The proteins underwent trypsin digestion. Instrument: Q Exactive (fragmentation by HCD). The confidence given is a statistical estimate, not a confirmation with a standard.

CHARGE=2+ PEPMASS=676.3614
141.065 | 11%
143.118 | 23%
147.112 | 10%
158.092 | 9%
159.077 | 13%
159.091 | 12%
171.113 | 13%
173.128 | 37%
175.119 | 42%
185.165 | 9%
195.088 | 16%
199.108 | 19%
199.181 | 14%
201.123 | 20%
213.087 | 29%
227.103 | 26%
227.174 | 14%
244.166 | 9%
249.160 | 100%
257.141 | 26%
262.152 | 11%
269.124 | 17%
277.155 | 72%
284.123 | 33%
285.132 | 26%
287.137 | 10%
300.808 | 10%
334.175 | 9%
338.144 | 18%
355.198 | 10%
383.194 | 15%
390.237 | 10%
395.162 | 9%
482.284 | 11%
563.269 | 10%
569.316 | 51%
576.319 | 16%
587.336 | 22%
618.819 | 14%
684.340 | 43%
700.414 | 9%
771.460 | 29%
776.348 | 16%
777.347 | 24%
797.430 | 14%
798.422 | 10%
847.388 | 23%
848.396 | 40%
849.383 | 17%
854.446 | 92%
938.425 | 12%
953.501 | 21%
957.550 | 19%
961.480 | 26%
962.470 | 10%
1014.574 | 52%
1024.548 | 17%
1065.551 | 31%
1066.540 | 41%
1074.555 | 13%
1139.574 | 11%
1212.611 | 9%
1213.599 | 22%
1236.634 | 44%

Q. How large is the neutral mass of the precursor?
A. 1350.708 Da, the result of (m/z minus 1.00728) times 2.

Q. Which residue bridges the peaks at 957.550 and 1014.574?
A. The two peaks differ by 57.024; this matches glycine (G), residue mass 57.021.

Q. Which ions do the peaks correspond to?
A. 175.119 y1, 587.336 y5, 700.414 y6, 771.460 y7, 957.550 y9, 1014.574 y10, 576.319 y11^2+, 338.144 b3, 395.162 b4, 383.194 b8^2+, 158.092 y1-NH3

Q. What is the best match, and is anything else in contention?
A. AEHGSVALPAIMR
Est. probability: 0.99

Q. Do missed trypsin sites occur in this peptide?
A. None.

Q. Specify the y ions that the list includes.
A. y1, y5, y6, y7, y9, y10 and y11.